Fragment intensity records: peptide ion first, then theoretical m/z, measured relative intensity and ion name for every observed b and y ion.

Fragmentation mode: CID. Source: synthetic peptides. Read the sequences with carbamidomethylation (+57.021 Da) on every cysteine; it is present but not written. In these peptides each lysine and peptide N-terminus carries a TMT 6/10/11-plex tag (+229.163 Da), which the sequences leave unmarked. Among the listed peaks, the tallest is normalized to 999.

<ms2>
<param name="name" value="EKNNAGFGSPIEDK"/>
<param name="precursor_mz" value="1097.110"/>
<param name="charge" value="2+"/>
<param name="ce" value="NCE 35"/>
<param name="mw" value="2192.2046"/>
<mzs>1835.006 1817.943 1702.917 1573.874 1477.748 1460.790 1363.737 1276.705 1249.663 1219.684 1178.625 1121.604 1072.615 1015.594 974.536 944.557 917.514 909.475 851.962 830.482 787.441 733.429 730.899 716.471 682.372 638.856 620.345 610.345 561.306 491.303 487.771 376.276 359.213</mzs>
<intensities>50 999 260 150 140 100 649 230 200 350 400 130 210 390 460 380 559 799 120 839 60 70 20 160 50 30 200 20 60 330 10 889 60</intensities>
<annotation>"y13" "b13" "b12" "b11" "y12" "b10" "b9" "b8" "y10" "b7" "y9" "y8" "b6" "b5" "y7" "b4" "y6" "b13++" "b12++" "y5" "b11++" "y4" "b10++" "b2" "b9++" "b8++" "y3" "b7++" "y8++" "y2" "y7++" "y1" "b1"</annotation>
</ms2>

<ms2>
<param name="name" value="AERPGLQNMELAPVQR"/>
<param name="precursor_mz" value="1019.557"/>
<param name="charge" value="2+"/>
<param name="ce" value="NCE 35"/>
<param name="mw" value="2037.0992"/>
<mzs>1863.995 1735.936 1608.864 1539.815 1468.778 1452.763 1355.694 1298.688 1226.651 1185.604 1095.611 1057.546 981.568 943.503 932.501 869.457 868.472 853.509 818.938 812.462 804.936 770.411 740.425 734.893 726.885 683.404 678.351 613.829 593.306 586.351 570.336 548.309 529.277 499.299 430.250 402.246 303.178 301.207</mzs>
<intensities>300 90 20 569 140 989 629 60 80 60 80 100 150 150 270 80 130 60 50 100 999 490 30 310 50 669 390 30 20 250 150 40 40 270 190 50 10 40</intensities>
<annotation>"b15" "b14" "y14" "b12" "b11" "y13" "b10" "y11" "b9" "y10" "b8" "y9" "b7" "y8" "b15++" "y15++" "b14++" "b6" "b13++" "y7" "y14++" "b12++" "b5" "b11++" "y13++" "b4" "b10++" "b9++" "y10++" "b3" "y5" "b8++" "y9++" "y4" "b2" "y3" "y2" "b1"</annotation>
</ms2>

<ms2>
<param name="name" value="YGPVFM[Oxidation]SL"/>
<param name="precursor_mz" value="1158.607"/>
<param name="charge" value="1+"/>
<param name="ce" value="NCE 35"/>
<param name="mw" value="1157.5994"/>
<mzs>1027.512 940.480 793.445 766.380 709.359 646.376 547.308 513.238 450.255 393.234 366.169</mzs>
<intensities>400 529 999 460 110 689 30 50 150 170 10</intensities>
<annotation>"b7" "b6" "b5" "y7" "y6" "b4" "b3" "y4" "b2" "b1" "y3"</annotation>
</ms2>

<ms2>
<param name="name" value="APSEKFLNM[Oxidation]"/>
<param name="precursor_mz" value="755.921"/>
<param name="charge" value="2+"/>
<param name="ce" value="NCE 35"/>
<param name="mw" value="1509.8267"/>
<mzs>1231.745 1210.634 1118.661 1113.581 1026.549 971.593 897.507 673.398 616.376 614.335 605.821 559.834 486.300 485.292 301.207 280.096</mzs>
<intensities>60 450 40 10 10 40 90 999 480 120 140 210 80 20 310 20</intensities>
<annotation>"b7" "y8" "b6" "y7" "y6" "b5" "y5" "b8++" "b7++" "b4" "y8++" "b6++" "b5++" "b3" "b1" "y2"</annotation>
</ms2>